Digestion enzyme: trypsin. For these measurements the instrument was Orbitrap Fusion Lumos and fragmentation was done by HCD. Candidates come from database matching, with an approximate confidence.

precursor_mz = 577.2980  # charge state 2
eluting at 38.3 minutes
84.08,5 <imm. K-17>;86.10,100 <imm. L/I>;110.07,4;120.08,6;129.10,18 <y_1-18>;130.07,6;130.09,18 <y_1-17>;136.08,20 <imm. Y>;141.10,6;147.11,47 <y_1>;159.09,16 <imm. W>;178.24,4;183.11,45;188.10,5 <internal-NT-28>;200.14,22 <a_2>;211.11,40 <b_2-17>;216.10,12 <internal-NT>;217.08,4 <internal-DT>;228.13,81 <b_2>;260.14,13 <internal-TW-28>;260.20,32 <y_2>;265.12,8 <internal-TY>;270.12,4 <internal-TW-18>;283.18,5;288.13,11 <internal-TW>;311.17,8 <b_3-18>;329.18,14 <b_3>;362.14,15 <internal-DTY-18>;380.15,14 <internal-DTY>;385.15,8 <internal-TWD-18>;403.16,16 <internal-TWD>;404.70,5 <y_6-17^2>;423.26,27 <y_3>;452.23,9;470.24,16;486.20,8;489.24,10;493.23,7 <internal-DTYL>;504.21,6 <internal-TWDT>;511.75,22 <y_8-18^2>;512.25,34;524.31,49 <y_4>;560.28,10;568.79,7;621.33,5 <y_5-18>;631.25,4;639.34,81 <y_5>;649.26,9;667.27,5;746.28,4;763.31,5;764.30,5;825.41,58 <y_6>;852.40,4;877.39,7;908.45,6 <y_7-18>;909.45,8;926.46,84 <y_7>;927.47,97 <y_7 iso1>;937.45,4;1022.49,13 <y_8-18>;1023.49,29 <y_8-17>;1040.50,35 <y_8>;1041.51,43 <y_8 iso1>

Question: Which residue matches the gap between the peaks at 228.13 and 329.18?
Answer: It works out to 101.05, which fits threonine (T) (residue mass 101.05).

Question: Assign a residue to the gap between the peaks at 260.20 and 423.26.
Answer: The spacing comes out at 163.06. That corresponds to tyrosine (Y), residue mass 163.06.

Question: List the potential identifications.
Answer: LNTWDTYLK
ID confidence: firm, 99%